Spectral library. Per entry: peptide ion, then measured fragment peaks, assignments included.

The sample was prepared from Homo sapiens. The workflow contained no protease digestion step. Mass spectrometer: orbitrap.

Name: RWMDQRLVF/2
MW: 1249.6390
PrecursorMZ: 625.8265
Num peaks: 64
110.071 26
111.044 13
112.087 7 immonium R-17
113.060 10
115.087 8
120.081 30 immonium F
129.102 33
132.102 6
133.086 87
136.076 46
137.060 10
155.070 12
157.108 7
159.092 12 immonium W
166.086 8 y1
177.112 12
182.081 6
184.073 44
185.165 5
195.123 5
199.097 5
203.081 17
226.119 4
227.032 5
235.119 8
239.149 5
259.122 6
268.141 10
317.145 5
366.140 4
398.252 4 QRL internal
400.196 9 DQR internal
441.245 5
458.291 9
469.324 4
474.227 9 b3
512.294 10
513.280 9 DQRL internal
515.329 4
517.269 5
521.278 6
529.290 7
543.782 7
544.281 10
572.230 21 b4-17
589.255 49 b4
597.325 9
597.383 46
598.365 6
662.399 38 y5
664.276 5
695.051 4
717.314 8 b5
831.396 7
839.365 6
856.390 21 b6-17
873.415 18 b6
908.467 9 y7
941.477 7
1094.544 12 y8
1103.578 26
1179.329 12
1233.621 29
1250.645 100 precursor
Estimated probability: 0.99

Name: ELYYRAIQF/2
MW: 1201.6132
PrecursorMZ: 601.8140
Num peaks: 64
110.071 29
115.087 3
119.049 4
120.081 68 immonium F
129.102 36
136.076 100 immonium Y
159.092 4
165.055 3
166.086 31 y1
182.081 3
184.073 5
197.129 7
201.124 3
215.139 19 a2
221.080 3
223.156 3
227.031 6
231.113 3
237.124 4
243.134 4 b2
245.077 3
249.098 3
249.160 24 LY-28 internal
252.109 6
265.164 7
267.109 3
276.135 8 y2-18
277.119 7 y2-17
277.155 4 LY internal
303.145 3
337.162 4
341.218 3
381.151 3
399.177 4
416.280 6
430.173 7
434.290 30
449.240 3
476.298 3
537.244 3
544.214 8
595.297 3
632.349 3
663.286 5
667.357 3
691.284 6
706.318 3
707.354 7 b5-18
725.361 4 b5
750.395 3
762.320 3
778.387 7 b6-18
795.416 4
796.404 5 b6
797.430 6 y6
820.363 5
837.424 4
863.479 10
881.489 7
891.470 3 b7-18
938.475 4
960.492 16 y7
966.470 4
1179.384 3
Estimated probability: 0.99